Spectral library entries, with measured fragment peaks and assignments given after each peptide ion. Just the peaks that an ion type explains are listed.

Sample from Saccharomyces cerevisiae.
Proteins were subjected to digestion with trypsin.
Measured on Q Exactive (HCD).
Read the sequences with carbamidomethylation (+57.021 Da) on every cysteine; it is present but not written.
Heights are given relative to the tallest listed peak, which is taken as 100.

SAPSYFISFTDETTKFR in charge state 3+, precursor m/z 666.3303
-----
- 159.078: 38 b2
- 175.119: 19 y1
- 330.145: 23 internal-PSY-H2O
- 348.157: 23 internal-PSY
- 398.174: 14 internal-SYF
- 495.224: 31 internal-PSYF
- 499.248: 15 y8^2
- 608.306: 18 internal-PSYFI
- 613.639: 100 y15^3
- 616.298: 69 y10^2
- 652.379: 18 y5
- 672.843: 41 y11^2
- 746.378: 47 y12^2
- 781.421: 26 y6
- 827.911: 35 y13^2
- 828.409: 61 y13^2 13C
- 871.422: 60 y14^2
- 896.450: 24 y7
- 919.951: 22 y15^2
- 997.495: 41 y8
- 1144.562: 25 y9
- 1231.598: 80 y10
- 1344.683: 21 y11
-----
Assignment confidence: 99%

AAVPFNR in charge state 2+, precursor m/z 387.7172
-----
- 70.066: 17 Imm-P
- 72.082: 100 Imm-V
- 87.056: 2 Imm-N
- 112.087: 2 Imm-R-NH3
- 115.087: 12 a2
- 120.081: 3 Imm-F
- 143.082: 30 b2
- 143.118: 2 internal-AV-CO
- 169.134: 2 internal-VP-CO
- 171.113: 2 internal-AV
- 175.119: 11 y1
- 197.129: 14 internal-VP
- 217.134: 2 internal-PF-CO
- 242.150: 8 b3
- 245.128: 2 internal-PF
- 267.146: 60 y4^2
- 272.135: 2 y2-NH3
- 289.162: 3 y2
- 316.680: 6 y5^2
- 359.170: 2 internal-PFN
- 436.231: 10 y3
- 516.263: 5 y4-NH3
- 533.284: 96 y4
- 632.351: 5 y5
-----
Assignment confidence: 99%